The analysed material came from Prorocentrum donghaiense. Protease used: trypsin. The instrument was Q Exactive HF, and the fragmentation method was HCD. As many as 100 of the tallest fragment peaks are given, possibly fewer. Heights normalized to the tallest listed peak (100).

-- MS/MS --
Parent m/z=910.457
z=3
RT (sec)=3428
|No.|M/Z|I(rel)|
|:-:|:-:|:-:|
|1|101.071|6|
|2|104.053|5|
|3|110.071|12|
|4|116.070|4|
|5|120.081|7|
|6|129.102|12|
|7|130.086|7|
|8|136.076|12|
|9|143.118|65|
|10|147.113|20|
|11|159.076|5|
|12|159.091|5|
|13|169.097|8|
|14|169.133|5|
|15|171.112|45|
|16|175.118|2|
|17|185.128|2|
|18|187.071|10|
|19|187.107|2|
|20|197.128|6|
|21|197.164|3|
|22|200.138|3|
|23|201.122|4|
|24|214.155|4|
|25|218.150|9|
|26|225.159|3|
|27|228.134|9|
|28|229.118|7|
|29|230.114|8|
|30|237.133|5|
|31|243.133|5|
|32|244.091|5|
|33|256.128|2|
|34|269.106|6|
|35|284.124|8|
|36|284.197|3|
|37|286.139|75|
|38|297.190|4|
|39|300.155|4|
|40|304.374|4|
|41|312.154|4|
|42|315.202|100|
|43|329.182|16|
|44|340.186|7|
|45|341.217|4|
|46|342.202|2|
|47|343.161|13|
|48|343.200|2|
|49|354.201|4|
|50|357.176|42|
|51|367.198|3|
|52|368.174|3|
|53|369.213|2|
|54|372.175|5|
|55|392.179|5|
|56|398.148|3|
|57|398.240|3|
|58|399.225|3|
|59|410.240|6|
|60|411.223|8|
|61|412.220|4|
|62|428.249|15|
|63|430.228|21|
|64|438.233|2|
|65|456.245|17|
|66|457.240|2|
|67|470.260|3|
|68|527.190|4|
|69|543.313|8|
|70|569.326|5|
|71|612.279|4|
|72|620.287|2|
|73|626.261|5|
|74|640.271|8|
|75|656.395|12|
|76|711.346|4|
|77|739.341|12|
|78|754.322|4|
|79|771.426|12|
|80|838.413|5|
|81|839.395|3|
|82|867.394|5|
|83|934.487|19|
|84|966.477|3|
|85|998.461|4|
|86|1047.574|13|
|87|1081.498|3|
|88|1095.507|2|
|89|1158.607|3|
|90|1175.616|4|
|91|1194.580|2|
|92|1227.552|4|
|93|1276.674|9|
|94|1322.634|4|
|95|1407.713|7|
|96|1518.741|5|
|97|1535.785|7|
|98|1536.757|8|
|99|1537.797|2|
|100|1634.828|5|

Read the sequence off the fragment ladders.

At charge 3+, a precursor m/z of 910.457 gives a neutral mass of 2728.349 Da.

Starting from water plus a proton (19.018), the y series reads from the C-terminus:
y1 147.113: +128.095 = K
y2 218.150: +71.037 = A
y3 315.202: +97.052 = P
y4 430.228: +115.026 = D
y5 543.313: +113.085 = L/I
y6 656.395: +113.082 = L/I
y7 771.426: +115.031 = D
y8 934.487: +163.061 = Y
y9 1047.574: +113.087 = L/I
y10 1175.616: +128.042 = Q
y11 1276.674: +101.058 = T
y12 1407.713: +131.039 = M
y13 1535.785: +128.072 = Q
From: last y ion; to: whole peptide (MH+); difference: 1193.57 = a gap that this step does not resolve

The b ladder begins at 1.007 (a proton) and is read from the N-terminus:
b2 171.112: +170.105 = possibly A + V, or G + L/I (order not shown)
b3 286.139: +115.027 = D
b4 357.176: +71.037 = A
b5 456.245: +99.069 = V
b6 569.326: +113.081 = L/I
b? 1095.507: +526.181 = a gap that this step does not resolve
b? 1194.580: +99.073 = V
b? 1322.634: +128.054 = Q

Together the steps give (170.105 Da)DAVL(526.181 Da)VQMTQLYDLLDPAK, with each open stretch written as its mass. Each L may be isoleucine.

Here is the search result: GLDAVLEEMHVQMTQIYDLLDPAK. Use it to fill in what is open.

170.105: GL, 170.106 by calculation
526.181: EEMH, 526.185 by calculation
Its calculated mass is 2728.345 Da, and the precursor gives 2728.349.

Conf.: 99%
What each peak is: 147.113 -> y1, 218.150 -> y2, 315.202 -> y3, 430.228 -> y4, 543.313 -> y5, 656.395 -> y6, 771.426 -> y7, 934.487 -> y8, 1047.574 -> y9, 1175.616 -> y10, 1276.674 -> y11, 1407.713 -> y12, 1535.785 -> y13, 1634.828 -> y14, 171.112 -> b2, 286.139 -> b3, 357.176 -> b4, 456.245 -> b5, 569.326 -> b6, 1095.507 -> b10, 1194.580 -> b11, 1322.634 -> b12, 129.102 -> y1-18, 130.086 -> y1-17, 200.138 -> y2-18, 201.122 -> y2-17, 297.190 -> y3-18, 412.220 -> y4-18, 1158.607 -> y10-17, 1518.741 -> y13-17, 438.233 -> b5-18, 143.118 -> a2, 329.182 -> a4, 428.249 -> a5, 159.076 -> int. DA-28, 169.097 -> int. PA, 187.071 -> int. DA, 228.134 -> int. VQ, 229.118 -> int. LD, 230.114 -> int. TQ, 237.133 -> int. HV, 243.133 -> int. LE, 269.106 -> int. MH, 284.124 -> int. DPA, 284.197 -> int. AVL, 300.155 -> int. LDA, 342.202 -> int. VLE, 368.174 -> int. MHV, 372.175 -> int. LEE, 392.179 -> int. IYD, 398.148 -> int. EMH, 399.225 -> int. LDAV, 527.190 -> int. EEMH, 101.071 -> imm. Q, 104.053 -> imm. M, 110.071 -> imm. H, 136.076 -> imm. Y